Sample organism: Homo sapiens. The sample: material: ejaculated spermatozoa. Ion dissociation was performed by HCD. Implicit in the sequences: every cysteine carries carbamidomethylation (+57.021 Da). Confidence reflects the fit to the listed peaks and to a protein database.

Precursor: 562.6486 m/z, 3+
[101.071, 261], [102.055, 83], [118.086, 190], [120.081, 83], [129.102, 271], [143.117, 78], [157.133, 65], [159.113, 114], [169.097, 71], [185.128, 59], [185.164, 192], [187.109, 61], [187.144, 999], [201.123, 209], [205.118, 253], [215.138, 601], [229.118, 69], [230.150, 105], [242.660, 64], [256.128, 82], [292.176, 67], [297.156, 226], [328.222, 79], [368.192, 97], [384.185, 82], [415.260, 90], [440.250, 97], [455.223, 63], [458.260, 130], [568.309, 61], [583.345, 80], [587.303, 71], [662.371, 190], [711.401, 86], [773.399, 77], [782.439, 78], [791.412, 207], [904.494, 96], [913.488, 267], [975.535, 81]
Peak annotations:
imm Q 101.071
imm E 102.055
y1 118.086
int AL-CO 157.133
int PA 169.097
int AL 185.128
y2-H2O 187.109
a2 187.144
int IS 201.123
y2 205.118
b2 215.138
int VE 229.118
int TK 230.150
int SPA 256.128
int PAQ 297.156
b3 328.222
int PAQA 368.192
int SPAQ 384.185
int ETKV 458.260
b6 583.345
y6 662.371
b7 711.401
y7-H2O 773.399
b8 782.439
y7 791.412
y8 904.494
y9 975.535
Match: TLISPAQALETKVESV (firm)
Bond coverage: 9 of 15
Organism: Homo sapiens
Neutral mass: 1684.924 Da
Residues the ladder does not order: T1-L2, S4-A6, T11-E14